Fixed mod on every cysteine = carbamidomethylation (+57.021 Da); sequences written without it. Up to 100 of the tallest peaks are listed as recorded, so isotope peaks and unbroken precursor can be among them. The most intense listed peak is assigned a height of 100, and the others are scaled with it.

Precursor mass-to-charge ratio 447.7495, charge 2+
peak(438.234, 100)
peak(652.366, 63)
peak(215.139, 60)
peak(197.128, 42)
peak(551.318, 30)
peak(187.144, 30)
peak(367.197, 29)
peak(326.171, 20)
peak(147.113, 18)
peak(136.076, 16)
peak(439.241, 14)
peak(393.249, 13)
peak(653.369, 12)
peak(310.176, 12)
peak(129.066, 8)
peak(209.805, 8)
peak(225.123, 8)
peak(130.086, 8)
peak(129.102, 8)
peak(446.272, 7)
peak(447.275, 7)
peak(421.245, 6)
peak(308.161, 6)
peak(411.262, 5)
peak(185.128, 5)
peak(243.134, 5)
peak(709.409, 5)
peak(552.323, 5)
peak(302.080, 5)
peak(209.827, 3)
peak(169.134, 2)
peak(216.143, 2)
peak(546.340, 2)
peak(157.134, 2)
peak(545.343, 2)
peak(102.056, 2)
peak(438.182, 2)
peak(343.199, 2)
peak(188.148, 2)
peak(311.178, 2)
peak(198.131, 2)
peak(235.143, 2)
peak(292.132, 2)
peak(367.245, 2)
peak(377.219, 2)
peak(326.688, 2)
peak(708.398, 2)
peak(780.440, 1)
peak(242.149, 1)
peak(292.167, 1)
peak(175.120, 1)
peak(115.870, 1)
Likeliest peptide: EITIAGYK
P(correct): 0.99
Formula: C41H67N9O13
Mass error: -1.5 ppm
Explained intensity: 73%
Bonds covered: 6 of 7
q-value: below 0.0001
Protein match: Aminopeptidase (BSQ49_00620, A0A3S6QR89)
Position in protein: 491-498
Protein's organism: Liquorilactobacillus hordei
Residues the ladder does not order: E1-I2
Fragment matches: 147.113: y1; 310.176: y2; 367.197: y3; 438.234: y4; 551.318: y5; 652.366: y6; 326.688: y6++; 243.134: b2; 129.102: y1-H2O; 130.086: y1-NH3; 292.167: y2-H2O; 225.123: b2-H2O; 326.171: b3-H2O; 102.056: a1; 215.139: a2; 129.066: AG internal; 157.134: IA-CO internal; 185.128: IA internal; 242.149: IAG internal; 292.132: AGY internal; 343.199: TIAG internal; 136.076: imm(Y); 216.143: a2 iso1; 311.178: y2 iso1; 439.241: y4 iso1; 552.323: y5 iso1; 653.369: y6 iso1

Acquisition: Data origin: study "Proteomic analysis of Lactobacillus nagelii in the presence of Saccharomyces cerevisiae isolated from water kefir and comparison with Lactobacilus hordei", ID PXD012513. Sample conditions: organism: Liquorilactobacillus hordei; strain: TMW 1.1822; material: whole culture cells; treatment: none (single culture); time: 10 hour; medium: water kefir medium. The digesting enzyme was trypsin. Fragmentation by HCD; spectra measured on Q Exactive HF.